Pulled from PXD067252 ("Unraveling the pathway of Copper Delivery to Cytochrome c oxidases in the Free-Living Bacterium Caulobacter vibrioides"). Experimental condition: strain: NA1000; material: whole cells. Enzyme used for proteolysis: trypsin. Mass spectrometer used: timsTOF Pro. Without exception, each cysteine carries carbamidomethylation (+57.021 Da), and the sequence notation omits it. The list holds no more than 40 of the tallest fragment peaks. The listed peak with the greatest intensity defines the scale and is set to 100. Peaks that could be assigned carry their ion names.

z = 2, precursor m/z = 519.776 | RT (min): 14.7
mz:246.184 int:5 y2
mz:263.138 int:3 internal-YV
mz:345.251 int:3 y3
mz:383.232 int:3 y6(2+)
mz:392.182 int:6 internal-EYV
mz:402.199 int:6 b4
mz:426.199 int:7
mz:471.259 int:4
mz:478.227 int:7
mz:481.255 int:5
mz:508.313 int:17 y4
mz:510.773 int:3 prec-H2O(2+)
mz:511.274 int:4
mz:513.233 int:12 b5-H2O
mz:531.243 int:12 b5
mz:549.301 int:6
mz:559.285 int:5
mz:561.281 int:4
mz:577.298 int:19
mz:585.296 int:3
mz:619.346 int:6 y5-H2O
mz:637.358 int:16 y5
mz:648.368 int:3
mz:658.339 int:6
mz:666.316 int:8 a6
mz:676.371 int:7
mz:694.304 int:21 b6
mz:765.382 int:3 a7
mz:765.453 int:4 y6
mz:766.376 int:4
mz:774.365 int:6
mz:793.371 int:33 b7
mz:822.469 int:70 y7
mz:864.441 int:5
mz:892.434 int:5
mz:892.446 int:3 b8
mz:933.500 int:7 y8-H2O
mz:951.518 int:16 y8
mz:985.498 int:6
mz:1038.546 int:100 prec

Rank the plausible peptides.
SEGKEYVVK
Chance of being right: 99%

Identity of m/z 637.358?
The signal at m/z 637.358 is annotated y5: the last 5 residues (EYVVK), charge 1+.

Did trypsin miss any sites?
1 found, after K4.